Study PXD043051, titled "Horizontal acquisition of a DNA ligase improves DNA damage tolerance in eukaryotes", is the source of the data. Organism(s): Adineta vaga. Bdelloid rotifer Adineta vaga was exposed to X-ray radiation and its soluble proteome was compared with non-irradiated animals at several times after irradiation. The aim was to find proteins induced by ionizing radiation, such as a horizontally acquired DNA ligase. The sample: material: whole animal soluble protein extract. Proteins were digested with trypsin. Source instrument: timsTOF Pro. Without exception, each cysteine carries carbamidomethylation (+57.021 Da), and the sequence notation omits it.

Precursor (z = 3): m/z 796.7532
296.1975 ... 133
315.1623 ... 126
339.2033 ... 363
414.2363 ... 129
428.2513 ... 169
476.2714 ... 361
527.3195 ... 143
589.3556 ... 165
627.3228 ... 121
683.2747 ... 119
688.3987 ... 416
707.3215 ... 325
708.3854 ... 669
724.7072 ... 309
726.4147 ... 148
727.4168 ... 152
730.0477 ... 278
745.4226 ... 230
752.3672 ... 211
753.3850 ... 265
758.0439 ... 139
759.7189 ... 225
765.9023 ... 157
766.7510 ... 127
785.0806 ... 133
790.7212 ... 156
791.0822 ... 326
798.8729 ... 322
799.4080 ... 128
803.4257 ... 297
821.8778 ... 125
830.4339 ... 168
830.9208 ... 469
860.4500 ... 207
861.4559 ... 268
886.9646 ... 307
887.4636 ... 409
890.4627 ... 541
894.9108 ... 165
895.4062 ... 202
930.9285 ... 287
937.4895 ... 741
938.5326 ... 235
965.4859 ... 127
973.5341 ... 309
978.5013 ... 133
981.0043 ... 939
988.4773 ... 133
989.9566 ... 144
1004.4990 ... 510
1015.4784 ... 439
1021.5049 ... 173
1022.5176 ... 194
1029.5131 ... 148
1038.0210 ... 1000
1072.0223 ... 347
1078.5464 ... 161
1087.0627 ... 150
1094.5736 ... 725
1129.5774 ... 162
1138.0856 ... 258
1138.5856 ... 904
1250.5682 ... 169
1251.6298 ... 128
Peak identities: b3-H2O at 296.1975, b4 at 428.2513, y11²⁺ at 708.3854, y18³⁺ at 730.0477, y12²⁺ at 765.9023, p-NH3³⁺ at 791.0822, y14²⁺ at 886.9646, y14²⁺ iso1 at 887.4636, y15²⁺ at 937.4895, y16²⁺ at 981.0043, y17-NH3²⁺ at 1029.5131, y17²⁺ at 1038.0210, y18²⁺ at 1094.5736, y19-NH3²⁺ at 1129.5774, y19²⁺ at 1138.0856
Match: LSLNSTIEDYREQVHIEITK, 90%
Intensity explained: 35%
Backbone bonds with an ion: 8 of 19
Measured neutral mass: 2387.238 Da